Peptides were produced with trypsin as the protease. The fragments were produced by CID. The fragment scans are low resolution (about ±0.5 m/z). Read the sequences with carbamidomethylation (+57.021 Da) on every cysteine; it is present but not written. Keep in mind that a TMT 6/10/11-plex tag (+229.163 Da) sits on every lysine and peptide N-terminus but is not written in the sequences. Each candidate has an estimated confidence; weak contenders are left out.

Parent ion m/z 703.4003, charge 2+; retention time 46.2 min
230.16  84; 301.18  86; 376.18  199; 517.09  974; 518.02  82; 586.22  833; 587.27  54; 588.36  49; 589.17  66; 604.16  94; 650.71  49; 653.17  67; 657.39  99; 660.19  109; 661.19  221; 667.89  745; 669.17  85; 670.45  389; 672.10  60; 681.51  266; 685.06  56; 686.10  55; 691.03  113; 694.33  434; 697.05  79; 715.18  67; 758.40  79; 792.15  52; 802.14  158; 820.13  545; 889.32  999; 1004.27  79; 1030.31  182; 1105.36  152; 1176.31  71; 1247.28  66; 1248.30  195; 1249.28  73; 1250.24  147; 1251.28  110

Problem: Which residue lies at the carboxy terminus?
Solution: The residue is lysine (K).

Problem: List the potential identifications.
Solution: ATDSSEPLK
Estimated confidence: 0.99

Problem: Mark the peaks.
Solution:
mz,ion
301.18,b_1
376.18,y_1
517.09,b_3
518.02,b_3 isotope
586.22,y_3
587.27,y_3 isotope
604.16,b_4
691.03,b_5
694.33,prec-H2O++
715.18,y_4
792.15,a_6
802.14,b_6-H2O or y_5
820.13,b_6
889.32,y_6
1004.27,y_7
1030.31,b_8
1105.36,y_8

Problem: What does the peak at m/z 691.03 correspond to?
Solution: Ion: b_5. m/z: 691.03. Corresponds to the first 5 residues (ATDSS), charge 1+.

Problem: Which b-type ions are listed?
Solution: b1, b3, b4, b5, b6 and b8.

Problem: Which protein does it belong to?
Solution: CCA tRNA nucleotidyltransferase 1, mitochondrial (Trnt1, Q8K1J6), residues 336 to 344.